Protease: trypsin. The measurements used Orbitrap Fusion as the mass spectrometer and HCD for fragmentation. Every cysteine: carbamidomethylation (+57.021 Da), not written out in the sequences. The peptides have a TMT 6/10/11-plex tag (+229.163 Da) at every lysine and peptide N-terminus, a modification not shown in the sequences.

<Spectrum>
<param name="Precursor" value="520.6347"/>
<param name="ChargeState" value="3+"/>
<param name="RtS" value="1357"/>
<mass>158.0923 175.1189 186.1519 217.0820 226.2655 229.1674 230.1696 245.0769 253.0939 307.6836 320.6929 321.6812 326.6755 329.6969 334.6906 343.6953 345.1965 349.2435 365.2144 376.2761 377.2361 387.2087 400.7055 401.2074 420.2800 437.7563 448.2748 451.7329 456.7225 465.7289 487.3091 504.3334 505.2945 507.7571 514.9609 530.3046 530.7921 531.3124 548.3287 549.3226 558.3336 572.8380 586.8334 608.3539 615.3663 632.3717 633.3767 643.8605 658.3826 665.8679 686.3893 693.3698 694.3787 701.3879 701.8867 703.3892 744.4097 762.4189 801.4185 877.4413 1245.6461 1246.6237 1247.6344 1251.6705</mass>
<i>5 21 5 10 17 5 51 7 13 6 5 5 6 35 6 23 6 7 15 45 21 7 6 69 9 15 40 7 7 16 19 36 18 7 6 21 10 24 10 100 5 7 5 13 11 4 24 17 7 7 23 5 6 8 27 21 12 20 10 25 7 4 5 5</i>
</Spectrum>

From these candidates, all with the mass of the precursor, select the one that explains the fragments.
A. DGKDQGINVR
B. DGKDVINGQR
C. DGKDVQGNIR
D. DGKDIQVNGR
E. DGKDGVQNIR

A - DGKDQGINVR. Per candidate, the matched b and y ions number 12 for A, 8 for B, 8 for C, 9 for D and 9 for E.

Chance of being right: 0.99
Annotation: 401.2074: y7++ | 230.1696: intact tag | 686.3893: y6 | 343.6953: y6++ | 175.1189: y1 | 530.3046: b6++ | 643.8605: b8++ | 437.7563: b4++ | 608.3539: y9++ | 801.4185: y7 | 514.9609: parent-NH3+++ | 345.1965: b1 | 586.8334: b7++ | 158.0923: y1-NH3 | 558.3336: y5